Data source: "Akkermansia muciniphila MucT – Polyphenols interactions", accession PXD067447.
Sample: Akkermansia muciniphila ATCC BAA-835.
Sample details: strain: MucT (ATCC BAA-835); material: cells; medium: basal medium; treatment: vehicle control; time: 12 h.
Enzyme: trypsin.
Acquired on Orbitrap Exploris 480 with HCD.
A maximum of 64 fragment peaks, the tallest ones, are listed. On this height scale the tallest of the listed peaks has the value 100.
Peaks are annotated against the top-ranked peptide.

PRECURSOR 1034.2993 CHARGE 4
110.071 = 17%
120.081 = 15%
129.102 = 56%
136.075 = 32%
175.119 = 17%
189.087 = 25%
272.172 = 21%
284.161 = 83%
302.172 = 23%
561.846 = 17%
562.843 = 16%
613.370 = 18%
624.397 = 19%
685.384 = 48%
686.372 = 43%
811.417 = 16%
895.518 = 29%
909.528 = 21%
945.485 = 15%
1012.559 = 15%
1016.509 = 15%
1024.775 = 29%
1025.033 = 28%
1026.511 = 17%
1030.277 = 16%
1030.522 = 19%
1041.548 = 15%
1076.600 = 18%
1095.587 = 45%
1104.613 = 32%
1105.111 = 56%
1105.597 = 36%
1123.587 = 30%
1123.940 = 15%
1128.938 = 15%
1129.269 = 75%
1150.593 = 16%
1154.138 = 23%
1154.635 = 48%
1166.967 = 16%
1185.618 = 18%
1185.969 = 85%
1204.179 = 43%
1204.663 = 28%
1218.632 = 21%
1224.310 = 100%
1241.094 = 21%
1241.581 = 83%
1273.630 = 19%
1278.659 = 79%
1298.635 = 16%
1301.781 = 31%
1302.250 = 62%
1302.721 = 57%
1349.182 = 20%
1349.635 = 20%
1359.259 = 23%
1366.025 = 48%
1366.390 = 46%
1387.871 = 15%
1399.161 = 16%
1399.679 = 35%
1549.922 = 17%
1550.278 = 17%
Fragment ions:
  110.071 imm H
  120.081 imm F
  136.075 imm Y
  175.119 y1
  189.087 b2
  284.161 b3-H2O
  302.172 b3
  624.397 y5
  685.384 y12-NH3^2+
  909.528 y8
  1095.587 y19-H2O^2+
  1104.613 y19^2+
  1105.111 y19^2+ iso1
  1128.938 y30^3+
  1154.138 y20^2+
  1154.635 y20^2+ iso1
Peptide matches:
  STLYDGLTGEPFHNPVVVGQTYMLKLNHLVADKIHAR (fairly high)
Modified residues: none | Chemical formula: C187H293N51O53S | Intensity explained: 26% | Cleavages seen: 8 of 36 | Source protein: DNA-directed RNA polymerase subunit beta (rpoB, B2UQY2) | Residues: 1139-1175 | Protein's organism: Akkermansia muciniphila